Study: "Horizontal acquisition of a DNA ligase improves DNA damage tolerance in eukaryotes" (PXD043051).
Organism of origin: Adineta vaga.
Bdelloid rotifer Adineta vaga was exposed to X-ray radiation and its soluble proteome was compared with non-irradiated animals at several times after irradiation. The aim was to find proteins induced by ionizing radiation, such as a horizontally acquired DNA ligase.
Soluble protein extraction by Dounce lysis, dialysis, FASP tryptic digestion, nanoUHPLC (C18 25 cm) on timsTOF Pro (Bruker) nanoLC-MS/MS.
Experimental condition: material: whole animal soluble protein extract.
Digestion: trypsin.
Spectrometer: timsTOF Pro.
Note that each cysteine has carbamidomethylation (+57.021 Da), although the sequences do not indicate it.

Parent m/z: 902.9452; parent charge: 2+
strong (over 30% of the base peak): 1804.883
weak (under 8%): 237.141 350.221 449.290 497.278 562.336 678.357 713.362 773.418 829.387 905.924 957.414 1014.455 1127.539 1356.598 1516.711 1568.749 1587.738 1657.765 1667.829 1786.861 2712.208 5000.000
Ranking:
  HVIVNDLGEDSEAHAAK (0.99)
Modifications: none | Elemental formula: C76H121N23O28 | Monoisotopic mass: 1803.8751 Da | Precursor mass error: +0.4 ppm | Precursor neutral mass: 1803.876 Da
Peak identities: 350.221 [b3], 449.290 [b4], 497.278 [y5], 678.357 [b6], 713.362 [y7], 773.418 [b7-H2O], 957.414 [y9], 1014.455 [y10], 1127.539 [y11], 1356.598 [y13], 1516.711 [b14], 1568.749 [y15], 1587.738 [b15], 1667.829 [y16], 1804.883 [precursor]